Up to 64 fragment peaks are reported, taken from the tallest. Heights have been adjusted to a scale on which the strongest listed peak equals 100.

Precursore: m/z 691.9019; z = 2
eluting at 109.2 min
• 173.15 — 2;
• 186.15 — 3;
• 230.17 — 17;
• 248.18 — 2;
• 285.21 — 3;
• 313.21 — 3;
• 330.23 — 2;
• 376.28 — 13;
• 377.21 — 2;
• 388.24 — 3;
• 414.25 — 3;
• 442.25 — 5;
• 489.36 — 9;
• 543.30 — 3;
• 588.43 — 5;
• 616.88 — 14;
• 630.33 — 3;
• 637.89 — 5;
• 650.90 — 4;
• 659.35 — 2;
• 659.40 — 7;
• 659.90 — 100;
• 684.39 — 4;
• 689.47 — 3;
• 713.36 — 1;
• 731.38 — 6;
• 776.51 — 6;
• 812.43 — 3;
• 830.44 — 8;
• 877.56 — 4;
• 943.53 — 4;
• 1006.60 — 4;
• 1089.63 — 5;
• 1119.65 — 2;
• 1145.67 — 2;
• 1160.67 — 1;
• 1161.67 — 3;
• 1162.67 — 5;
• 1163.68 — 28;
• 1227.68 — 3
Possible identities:
1. [TMT6plex]-M[Oxidation]ETSTVLK[TMT6plex], probability 90%
Modifications: a TMT 6/10/11-plex tag on the N-terminus, oxidation on M1 and a TMT 6/10/11-plex tag on K8; Monoisotopic mass: 1381.7892 Da; Backbone bonds with an ion: 7 of 7; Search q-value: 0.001; Protein match: Collagen alpha-1(XII) chain (COL12A1, Q99715); Location: 1435-1442; Protein's organism: Homo sapiens; Observed mass: 1381.789 Da
Assignments: 376.28 (y1); 489.36 (y2); 588.43 (y3); 689.47 (y4); 776.51 (y5); 877.56 (y6); 1006.60 (y7); 377.21 (b1); 442.25 (b2-CH4SO); 543.30 (b3-CH4SO); 630.33 (b4-CH4SO); 731.38 (b5-CH4SO); 830.44 (b6-CH4SO); 943.53 (b7-CH4SO); 659.90 (precursor-CH4SO++); 230.17 (intact tag)

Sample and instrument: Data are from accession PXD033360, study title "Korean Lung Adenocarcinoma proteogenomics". Sampled organism(s): Homo sapiens. The sample: material: lung tissue; clinical group: never-smoker lung adenocarcinoma without EGFR or ALK alteration; extract: tryptic peptides, high-pH reversed-phase fraction, global proteome; fraction: 14. The protein sample was treated with trypsin for digestion. Acquired on Q Exactive with HCD.